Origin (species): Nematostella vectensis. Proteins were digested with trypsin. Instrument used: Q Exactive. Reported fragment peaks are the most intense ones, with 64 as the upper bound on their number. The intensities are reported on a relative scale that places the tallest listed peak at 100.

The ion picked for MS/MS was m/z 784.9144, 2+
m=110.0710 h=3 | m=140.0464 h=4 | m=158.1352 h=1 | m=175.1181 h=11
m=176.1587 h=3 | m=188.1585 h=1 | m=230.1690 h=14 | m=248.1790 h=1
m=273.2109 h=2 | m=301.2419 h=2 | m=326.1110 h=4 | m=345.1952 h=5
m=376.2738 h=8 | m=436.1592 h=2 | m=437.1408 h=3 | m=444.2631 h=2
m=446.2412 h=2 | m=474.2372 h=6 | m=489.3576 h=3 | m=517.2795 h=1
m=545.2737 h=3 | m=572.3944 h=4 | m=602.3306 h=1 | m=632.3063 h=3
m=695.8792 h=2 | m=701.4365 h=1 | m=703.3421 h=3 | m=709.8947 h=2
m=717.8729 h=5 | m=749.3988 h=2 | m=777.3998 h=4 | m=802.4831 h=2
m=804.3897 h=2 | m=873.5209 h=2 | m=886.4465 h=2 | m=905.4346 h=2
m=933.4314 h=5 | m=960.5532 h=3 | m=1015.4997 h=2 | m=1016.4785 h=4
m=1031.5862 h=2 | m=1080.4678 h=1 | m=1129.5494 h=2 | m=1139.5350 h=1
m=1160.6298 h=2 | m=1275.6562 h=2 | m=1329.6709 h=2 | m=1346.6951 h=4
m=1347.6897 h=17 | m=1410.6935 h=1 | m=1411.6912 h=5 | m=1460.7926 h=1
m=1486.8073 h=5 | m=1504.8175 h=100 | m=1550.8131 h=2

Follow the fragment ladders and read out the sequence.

The precursor at m/z 784.9144 with charge 2+ has a neutral mass of 1567.814 Da.

The b ions, taken from the N-terminus, build up from a proton (1.007):
b1 345.1952: +344.1879 = D with the terminal +229.16
b2 474.2372: +129.0420 = E
b3 545.2737: +71.0365 = A
b4 632.3063: +87.0326 = S
b5 703.3421: +71.0358 = A
b6 804.3897: +101.0476 = T
b7 933.4314: +129.0417 = E
b8 1080.4678: +147.0364 = M(+15.99)
Remaining mass between the last b ion and MH+ - H2O: 470.34 = possibly K(+229.16) + L/I

Combined: [+229.1629]-DEASATEM[+15.9949](470.34 Da). These steps give only the mass of each gap.

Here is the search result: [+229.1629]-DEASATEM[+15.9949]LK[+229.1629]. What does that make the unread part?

470.34 = LK[+229.1629] (calculated 470.342)
The peptide's calculated mass is 1567.817 Da.

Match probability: 0.99
Matched peaks: 376.2738: y1 | 489.3576: y2 | 345.1952: b1 | 474.2372: b2 | 545.2737: b3 | 632.3063: b4 | 703.3421: b5 | 804.3897: b6 | 933.4314: b7 | 1080.4678: b8 | 572.3944: y3-CH4SO | 701.4365: y4-CH4SO | 802.4831: y5-CH4SO | 873.5209: y6-CH4SO | 960.5532: y7-CH4SO | 1031.5862: y8-CH4SO | 1160.6298: y9-CH4SO | 1129.5494: b9-CH4SO | 446.2412: a2 | 517.2795: a3 | 905.4346: a7 | 230.1690: tag ion